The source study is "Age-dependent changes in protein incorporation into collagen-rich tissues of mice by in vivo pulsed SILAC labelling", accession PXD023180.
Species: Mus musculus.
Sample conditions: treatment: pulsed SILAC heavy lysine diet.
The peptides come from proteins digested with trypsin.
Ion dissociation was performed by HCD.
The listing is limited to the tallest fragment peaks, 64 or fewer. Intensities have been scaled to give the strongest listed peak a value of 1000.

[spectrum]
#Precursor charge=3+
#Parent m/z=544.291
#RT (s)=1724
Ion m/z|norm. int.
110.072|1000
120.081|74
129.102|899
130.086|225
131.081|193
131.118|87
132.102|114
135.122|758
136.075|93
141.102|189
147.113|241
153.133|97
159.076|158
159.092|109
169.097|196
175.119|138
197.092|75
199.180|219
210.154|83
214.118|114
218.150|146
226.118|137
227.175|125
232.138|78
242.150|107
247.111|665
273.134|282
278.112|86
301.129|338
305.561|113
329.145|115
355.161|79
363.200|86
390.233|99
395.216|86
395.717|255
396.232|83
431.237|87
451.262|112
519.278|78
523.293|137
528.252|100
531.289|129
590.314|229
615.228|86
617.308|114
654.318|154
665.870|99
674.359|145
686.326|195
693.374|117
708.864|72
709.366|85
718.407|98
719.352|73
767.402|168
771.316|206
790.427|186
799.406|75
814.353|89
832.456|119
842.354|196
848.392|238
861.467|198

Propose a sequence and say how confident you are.
HYGGLTGLNKAETAAK
Probability: 99%

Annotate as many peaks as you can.
H immonium 110.072, y1-H2O 129.102, b2 301.129, a2 273.134, y1 147.113, y6 590.314, y1-NH3 130.086, b7 686.326, y2 218.150, y8 832.456, b5 528.252, y14(2+) 665.870, y4 390.233, y7 718.407, Y immonium 136.075, int. YGG 278.112, y5 519.278, b8 799.406